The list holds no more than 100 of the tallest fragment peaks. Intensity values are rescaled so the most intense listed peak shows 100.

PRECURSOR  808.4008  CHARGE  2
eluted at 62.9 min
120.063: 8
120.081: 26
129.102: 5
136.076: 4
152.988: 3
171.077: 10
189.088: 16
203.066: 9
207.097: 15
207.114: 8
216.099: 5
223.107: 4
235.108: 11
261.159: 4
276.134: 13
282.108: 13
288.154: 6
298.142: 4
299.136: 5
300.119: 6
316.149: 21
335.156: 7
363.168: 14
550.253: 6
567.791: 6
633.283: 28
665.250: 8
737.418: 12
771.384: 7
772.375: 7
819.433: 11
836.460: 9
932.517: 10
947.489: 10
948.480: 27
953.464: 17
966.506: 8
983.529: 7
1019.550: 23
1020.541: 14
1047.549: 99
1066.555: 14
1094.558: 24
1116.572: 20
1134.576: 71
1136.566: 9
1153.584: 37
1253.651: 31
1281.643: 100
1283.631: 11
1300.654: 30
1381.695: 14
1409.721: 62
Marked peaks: 120.063 is y1, 207.097 is y2, 335.156 is y3, 953.464 is y8, 1066.555 is y9, 1153.584 is y10, 1300.654 is y11, 203.066 is b2, 316.149 is b3, 550.253 is b5, 819.433 is b7, 948.480 is b8, 1047.549 is b9, 1134.576 is b10, 567.791 is b10 2+, 1281.643 is b11, 1409.721 is b12, 189.088 is y2-H2O, 1136.566 is y10-NH3, 1283.631 is y11-NH3, 298.142 is b3-H2O, 1116.572 is b10-H2O, 288.154 is a3, 1019.550 is a9, 1253.651 is a11, 207.114 is FS-CO internal, 216.099 is QS internal, 235.108 is FS internal, 261.159 is IF internal, 276.134 is FQ internal, 363.168 is SFQ internal, 120.081 is Imm-F
Putative peptide: SDIFSIREVSFQST
Confidence: secure
Formula: C71H110N18O25
Error: -1.2 ppm
Backbone bonds with an ion: 12 of 13
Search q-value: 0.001
Measured neutral mass: 1614.787 Da

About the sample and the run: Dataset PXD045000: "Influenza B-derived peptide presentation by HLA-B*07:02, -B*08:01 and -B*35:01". The sample comes from Homo sapiens. Sample details: strain: C1R.B*07:02; material: B-lymphoblastoid cells; genotype: transfected with HLA-B*07:02; treatment: uninfected; extract: HLA class I peptides immunopurified with W6/32 antibody; fraction: pool 5. Note that the peptides were measured with no protease digestion. MS/MS acquired on Q Exactive.